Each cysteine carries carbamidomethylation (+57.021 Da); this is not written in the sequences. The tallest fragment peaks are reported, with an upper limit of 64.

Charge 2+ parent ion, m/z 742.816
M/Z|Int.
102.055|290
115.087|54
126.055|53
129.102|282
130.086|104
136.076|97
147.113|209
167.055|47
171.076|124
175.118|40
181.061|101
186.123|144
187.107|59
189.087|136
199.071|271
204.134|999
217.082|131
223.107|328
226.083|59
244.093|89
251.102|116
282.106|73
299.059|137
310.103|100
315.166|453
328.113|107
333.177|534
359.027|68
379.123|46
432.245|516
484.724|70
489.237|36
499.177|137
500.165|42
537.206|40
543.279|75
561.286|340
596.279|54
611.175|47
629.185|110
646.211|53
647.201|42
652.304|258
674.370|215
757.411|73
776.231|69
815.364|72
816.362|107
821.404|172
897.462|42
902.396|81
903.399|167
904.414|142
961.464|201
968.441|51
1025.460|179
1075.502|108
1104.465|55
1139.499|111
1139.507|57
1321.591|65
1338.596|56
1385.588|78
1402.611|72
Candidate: ESENGM[Oxidation]M[Oxidation]LEVEGK [very strong, 99%]
Mods: oxidation on M6 and oxidation on M7
Explained intensity: 68%
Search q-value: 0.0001
Neutral mass: 1483.617 Da
Explained peaks: y1 = 147.11, y2 = 204.13, y3 = 333.18, y4 = 432.25, y5 = 561.29, y6 = 674.37, y7 = 821.40, y8 = 968.44, y8(2+) = 484.72, y9 = 1025.46, y10 = 1139.51, b2 = 217.08, y1-H2O = 129.10, y1-NH3 = 130.09, y2-H2O = 186.12, y2-NH3 = 187.11, y3-H2O = 315.17, y5-H2O = 543.28, y7-CH4SO = 757.41, y9-CH4SO = 961.46, y10-CH4SO = 1075.50, b2-H2O = 199.07, b3-H2O = 328.11, b5-H2O = 499.18, b5-NH3 = 500.17, b6-H2O = 646.21, b6-NH3 = 647.20, a1 = 102.06, a2 = 189.09, internal-EN-H2O = 226.08, internal-EN = 244.09, internal-M[Oxidation]LEV = 489.24, internal-M[Oxidation]M[Oxidation]LE = 537.21

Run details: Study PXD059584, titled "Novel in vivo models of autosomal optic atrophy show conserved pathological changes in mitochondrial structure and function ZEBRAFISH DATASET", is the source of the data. The sample under study is from Danio rerio. Recorded for this sample: material: larval heads. Digestion was done with trypsin. The mass spectrometer used for acquisition was Q Exactive. Fragments with a clear isotope pattern were recalculated as singly charged ions.